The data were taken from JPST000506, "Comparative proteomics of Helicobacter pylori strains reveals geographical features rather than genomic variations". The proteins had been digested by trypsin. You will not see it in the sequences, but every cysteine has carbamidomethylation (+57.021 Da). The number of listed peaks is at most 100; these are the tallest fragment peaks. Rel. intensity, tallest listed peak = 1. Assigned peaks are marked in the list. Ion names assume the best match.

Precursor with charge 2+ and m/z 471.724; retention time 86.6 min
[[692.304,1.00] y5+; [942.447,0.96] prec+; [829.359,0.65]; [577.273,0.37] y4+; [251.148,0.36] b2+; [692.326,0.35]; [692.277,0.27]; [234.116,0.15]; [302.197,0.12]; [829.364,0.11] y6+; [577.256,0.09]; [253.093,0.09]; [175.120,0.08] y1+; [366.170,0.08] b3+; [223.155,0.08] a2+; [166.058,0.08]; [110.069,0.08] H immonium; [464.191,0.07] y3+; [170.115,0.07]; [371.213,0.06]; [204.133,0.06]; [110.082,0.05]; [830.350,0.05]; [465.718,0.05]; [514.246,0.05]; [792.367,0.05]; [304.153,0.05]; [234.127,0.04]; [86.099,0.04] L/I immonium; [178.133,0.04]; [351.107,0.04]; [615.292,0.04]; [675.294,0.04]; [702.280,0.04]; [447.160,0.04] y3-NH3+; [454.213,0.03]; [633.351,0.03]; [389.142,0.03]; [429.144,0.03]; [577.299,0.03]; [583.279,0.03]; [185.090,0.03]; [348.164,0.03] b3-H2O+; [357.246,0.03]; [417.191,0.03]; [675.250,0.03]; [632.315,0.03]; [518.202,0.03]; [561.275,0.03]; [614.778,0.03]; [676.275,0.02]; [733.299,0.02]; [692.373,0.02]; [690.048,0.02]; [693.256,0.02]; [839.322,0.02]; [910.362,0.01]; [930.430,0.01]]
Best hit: IHDLCER (0.98)
Mods: only the fixed ones | Intensity explained: 52% | Neutral mass: 941.433 Da | Order not shown by the fragments: C5-E6